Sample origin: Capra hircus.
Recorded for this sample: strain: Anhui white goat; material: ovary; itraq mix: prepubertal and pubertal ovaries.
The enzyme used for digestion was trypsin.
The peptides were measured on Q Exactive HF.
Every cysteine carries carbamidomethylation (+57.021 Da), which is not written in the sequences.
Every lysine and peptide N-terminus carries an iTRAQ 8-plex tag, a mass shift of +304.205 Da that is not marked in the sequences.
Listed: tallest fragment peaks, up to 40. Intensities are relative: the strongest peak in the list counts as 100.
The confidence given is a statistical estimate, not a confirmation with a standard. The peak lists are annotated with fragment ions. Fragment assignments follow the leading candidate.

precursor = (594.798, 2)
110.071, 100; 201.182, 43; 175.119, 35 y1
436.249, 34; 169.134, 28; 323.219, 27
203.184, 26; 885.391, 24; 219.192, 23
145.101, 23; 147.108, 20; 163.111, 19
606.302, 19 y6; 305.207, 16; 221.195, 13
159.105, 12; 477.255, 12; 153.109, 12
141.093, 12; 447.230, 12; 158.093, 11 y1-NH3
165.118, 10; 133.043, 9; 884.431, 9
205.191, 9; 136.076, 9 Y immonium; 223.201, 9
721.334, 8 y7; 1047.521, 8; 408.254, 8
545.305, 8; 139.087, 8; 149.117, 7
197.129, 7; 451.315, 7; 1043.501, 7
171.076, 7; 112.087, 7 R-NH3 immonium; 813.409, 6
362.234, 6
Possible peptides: {"YDSAAAMR": "90%"}
PTMs: only the fixed ones; Intensity explained: 13%; Bond coverage: 3 of 7; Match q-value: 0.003; Precursor neutral mass: 1187.581 Da